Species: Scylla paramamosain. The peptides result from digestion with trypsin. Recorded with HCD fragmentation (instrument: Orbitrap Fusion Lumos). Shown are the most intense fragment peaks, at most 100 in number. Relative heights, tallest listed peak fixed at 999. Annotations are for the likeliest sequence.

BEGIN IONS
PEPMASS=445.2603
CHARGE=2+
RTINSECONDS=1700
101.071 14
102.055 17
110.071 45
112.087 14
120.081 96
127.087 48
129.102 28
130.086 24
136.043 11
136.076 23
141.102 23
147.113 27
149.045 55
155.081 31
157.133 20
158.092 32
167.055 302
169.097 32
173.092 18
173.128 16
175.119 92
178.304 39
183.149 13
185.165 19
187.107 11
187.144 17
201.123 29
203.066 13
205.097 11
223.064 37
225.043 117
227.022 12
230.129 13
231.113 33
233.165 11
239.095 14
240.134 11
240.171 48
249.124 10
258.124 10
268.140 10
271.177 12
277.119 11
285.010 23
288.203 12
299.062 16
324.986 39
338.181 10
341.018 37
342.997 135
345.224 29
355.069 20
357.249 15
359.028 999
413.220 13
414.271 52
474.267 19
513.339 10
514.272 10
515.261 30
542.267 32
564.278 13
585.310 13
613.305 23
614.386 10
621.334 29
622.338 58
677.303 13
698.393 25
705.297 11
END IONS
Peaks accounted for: 147.113 -> y1 | 357.249 -> y3 | 414.271 -> y4 | 513.339 -> y5 | 614.386 -> y6 | 129.102 -> y1-H2O | 130.086 -> y1-NH3 | 258.124 -> b2-H2O | 515.261 -> b5-H2O | 101.071 -> a1 | 120.081 -> imm(F)
Interpretation: QFTVGPLK
Probability correct: 90%
Other candidates: none in contention
Calculated monoisotopic mass: 888.5069 Da | Intensity explained: 10% | Backbone bonds with an ion: 5 of 7 | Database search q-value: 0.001 | Cleavage: one end was not made by the enzyme | Residues the ladder does not order: Q1-F2, P6-L7